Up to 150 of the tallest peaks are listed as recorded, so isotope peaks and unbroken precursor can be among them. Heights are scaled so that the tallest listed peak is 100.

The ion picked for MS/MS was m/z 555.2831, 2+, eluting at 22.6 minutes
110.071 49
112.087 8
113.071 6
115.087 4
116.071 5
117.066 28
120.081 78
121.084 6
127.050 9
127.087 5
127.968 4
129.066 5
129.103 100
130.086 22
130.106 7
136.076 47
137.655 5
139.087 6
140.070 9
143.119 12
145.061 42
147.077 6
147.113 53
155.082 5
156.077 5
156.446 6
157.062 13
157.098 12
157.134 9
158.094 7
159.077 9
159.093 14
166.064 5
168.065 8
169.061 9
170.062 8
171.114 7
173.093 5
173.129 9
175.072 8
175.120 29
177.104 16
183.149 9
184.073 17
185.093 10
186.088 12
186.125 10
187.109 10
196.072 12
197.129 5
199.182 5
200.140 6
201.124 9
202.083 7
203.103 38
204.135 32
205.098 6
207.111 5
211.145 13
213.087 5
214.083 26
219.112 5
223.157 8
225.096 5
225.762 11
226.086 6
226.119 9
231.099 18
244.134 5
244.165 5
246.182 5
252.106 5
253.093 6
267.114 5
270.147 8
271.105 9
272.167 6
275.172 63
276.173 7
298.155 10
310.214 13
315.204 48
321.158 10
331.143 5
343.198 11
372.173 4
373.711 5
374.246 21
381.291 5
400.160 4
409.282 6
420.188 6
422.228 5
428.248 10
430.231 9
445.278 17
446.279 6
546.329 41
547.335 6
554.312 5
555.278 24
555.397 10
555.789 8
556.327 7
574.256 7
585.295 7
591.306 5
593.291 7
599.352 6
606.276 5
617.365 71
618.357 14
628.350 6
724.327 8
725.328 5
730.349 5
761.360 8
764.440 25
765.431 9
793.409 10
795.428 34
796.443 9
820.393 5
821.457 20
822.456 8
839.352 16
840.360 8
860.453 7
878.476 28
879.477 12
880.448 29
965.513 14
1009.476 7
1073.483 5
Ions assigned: 147.113 -> y1 +K, 204.135 -> y2 +G, 275.172 -> y3 +A, 374.246 -> y4 +V, 445.278 -> y5 +A, 546.329 -> y6 +T, 617.365 -> y7 +A, 764.440 -> y8 +F, 821.457 -> y9 +G, 878.476 -> y10 +G, 965.513 -> y11 +S, 145.061 -> b2 +GS, 129.103 -> y1-H2O, 130.086 -> y1-NH3, 186.125 -> y2-H2O, 187.109 -> y2-NH3, 428.248 -> y5-NH3, 599.352 -> y7-H2O, 373.711 -> y8-H2O²⁺, 127.050 -> b2-H2O, 214.083 -> b3-H2O, 271.105 -> b4-H2O, 117.066 -> a2, 184.073 -> internal SGG-H2O, 202.083 -> internal SGG, 343.198 -> internal ATAV, 120.081 -> F immonium, 121.084 -> F immonium+i, 130.106 -> y1-H2O+i, 276.173 -> y3+i, 446.279 -> y5+i, 547.335 -> y6+i, 822.456 -> y9+i, 879.477 -> y10+i
Proposed sequence: GSSGGFATAVAGK
Match probability: 0.99
Modified residues: none
Calculated monoisotopic mass: 1108.5513 Da
Explained intensity: 46%
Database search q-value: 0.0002
Measured neutral mass: 1108.552 Da
Order not fixed by the main ion series: G1-S2

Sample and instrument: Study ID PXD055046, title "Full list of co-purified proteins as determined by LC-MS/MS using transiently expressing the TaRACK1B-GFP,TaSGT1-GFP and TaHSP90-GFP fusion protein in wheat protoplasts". Organism of origin: Triticum aestivum. Sample details: material: protoplasts; genotype: transient expression of TaSGT1-GFP; treatment: bait TaSGT1-GFP; time: 16 h after transfection; extract: immunoprecipitation eluate. enzyme=trypsin. Acquired with HCD fragmentation.